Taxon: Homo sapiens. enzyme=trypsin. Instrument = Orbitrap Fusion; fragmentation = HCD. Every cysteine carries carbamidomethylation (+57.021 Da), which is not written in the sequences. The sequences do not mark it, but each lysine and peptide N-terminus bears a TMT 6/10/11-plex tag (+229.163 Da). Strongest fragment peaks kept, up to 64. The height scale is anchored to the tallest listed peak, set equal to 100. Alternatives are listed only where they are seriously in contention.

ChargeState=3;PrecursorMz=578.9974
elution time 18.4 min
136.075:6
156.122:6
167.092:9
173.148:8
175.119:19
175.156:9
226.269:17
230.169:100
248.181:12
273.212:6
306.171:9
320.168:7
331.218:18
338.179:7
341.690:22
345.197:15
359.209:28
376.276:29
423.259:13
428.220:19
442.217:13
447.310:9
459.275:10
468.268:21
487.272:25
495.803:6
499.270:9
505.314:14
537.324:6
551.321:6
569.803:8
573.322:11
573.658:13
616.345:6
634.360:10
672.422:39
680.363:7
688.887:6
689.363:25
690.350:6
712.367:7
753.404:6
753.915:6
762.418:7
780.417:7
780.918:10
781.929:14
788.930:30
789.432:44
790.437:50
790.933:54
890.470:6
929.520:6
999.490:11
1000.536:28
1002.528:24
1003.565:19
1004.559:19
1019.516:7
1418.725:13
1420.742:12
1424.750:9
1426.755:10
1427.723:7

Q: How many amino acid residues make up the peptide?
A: It has 8 residues.

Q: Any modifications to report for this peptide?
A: No, there is none to report.

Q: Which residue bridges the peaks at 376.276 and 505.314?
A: The gap comes to 129.038. The residue that fits is glutamate (E), residue mass 129.043.

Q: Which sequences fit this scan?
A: EKEQQEEK - 98%

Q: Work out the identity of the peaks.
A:
230.17	tag ion
376.28	y1
359.21	b1
331.22	a1
505.31	y2
573.66	precursor-NH3 3+ 13C
423.26	b3 2+
573.32	precursor-NH3 3+
634.36	y3
762.42	y4
1019.52	y6
680.36	b7 2+
688.89	y7 2+
551.32	b5 2+
890.47	y5
616.35	y3-H2O

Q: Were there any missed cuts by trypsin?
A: 1 (after K2).

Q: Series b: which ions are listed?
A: b1, b3, b5 and b7.

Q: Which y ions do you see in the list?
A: y1, y2, y3, y4, y5, y6 and y7.

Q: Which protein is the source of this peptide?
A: S-adenosyl-L-methionine-dependent tRNA 4-demethylwyosine synthase TYW1B (TYW1B, Q6NUM6), residues 284 to 291; number of other genes with the same peptide: 1.